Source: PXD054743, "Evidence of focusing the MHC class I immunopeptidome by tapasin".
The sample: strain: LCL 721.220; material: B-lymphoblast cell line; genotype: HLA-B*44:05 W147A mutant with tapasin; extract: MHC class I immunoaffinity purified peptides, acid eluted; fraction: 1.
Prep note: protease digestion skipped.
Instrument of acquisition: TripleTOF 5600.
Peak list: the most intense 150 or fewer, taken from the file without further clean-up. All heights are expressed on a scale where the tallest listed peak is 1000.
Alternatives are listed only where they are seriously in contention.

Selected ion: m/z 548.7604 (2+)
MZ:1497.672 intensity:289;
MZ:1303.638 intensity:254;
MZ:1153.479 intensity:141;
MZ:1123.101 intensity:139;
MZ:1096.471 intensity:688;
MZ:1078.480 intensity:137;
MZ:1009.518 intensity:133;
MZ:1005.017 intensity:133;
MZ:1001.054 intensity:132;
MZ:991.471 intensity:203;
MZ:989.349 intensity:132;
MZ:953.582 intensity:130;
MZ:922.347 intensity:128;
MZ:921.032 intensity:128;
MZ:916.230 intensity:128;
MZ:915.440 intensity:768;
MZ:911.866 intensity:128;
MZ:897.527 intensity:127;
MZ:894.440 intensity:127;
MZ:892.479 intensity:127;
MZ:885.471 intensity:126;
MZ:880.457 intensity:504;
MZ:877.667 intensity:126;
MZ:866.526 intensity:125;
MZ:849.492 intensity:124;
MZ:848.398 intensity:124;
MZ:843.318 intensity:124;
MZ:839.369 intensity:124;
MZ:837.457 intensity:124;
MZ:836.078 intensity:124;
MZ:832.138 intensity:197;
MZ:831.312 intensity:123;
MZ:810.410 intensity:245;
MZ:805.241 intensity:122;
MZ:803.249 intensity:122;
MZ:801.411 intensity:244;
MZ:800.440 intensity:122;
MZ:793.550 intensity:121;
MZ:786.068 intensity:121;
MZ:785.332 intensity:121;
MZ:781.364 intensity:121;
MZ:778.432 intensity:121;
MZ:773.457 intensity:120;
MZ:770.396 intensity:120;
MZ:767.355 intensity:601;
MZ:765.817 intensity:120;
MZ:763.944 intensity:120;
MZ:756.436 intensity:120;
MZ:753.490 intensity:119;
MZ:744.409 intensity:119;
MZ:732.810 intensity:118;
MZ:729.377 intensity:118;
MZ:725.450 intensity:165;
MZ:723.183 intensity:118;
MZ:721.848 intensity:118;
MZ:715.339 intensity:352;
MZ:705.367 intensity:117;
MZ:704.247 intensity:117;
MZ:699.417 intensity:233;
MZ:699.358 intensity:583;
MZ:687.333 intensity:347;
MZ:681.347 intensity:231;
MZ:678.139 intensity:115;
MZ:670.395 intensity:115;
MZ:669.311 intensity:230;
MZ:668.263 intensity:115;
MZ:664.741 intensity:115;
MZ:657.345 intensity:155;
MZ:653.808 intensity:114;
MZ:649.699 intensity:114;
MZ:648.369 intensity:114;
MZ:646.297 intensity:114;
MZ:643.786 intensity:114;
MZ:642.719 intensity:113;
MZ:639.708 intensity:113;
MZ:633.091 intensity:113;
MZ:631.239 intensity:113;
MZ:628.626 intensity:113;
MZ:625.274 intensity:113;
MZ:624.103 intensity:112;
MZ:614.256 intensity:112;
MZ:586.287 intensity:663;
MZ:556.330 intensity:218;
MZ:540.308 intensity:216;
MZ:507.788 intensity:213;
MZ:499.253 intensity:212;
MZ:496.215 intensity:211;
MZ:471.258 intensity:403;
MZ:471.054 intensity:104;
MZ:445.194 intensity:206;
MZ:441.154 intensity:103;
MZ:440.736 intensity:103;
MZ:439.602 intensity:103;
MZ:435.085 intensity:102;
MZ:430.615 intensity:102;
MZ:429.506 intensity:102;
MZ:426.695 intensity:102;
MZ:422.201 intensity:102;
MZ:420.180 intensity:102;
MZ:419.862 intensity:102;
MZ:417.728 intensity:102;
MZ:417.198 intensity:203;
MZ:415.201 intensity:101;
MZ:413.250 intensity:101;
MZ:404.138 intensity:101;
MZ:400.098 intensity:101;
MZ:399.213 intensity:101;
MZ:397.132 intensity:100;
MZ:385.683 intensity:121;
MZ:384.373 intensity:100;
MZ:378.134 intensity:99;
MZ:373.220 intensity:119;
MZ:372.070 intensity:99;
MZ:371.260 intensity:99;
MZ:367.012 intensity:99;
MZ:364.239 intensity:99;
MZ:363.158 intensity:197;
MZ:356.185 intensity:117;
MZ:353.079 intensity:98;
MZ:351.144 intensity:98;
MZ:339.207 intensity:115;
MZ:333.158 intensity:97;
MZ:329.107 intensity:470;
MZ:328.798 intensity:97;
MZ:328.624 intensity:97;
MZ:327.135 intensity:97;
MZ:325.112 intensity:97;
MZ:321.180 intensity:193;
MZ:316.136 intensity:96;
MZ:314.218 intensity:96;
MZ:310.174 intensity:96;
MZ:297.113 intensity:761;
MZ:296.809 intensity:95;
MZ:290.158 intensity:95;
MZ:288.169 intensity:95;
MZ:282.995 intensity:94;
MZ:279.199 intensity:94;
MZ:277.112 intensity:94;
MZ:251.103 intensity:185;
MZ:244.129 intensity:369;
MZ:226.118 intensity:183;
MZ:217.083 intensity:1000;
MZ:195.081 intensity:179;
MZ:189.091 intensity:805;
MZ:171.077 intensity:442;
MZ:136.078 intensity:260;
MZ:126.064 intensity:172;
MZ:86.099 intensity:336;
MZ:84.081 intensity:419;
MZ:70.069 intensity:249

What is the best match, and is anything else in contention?
SEIDKNIDY [high]

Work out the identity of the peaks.
mz,ion
84.081,immonium K-17
86.099,immonium L/I
136.078,immonium Y
189.091,a2
217.083,b2
297.113,y2
417.198,a4
445.194,b4
471.258,int IDKN
669.311,b6-18
687.333,b6
767.355,y6
880.457,y7
915.440,b8
991.471,y8-18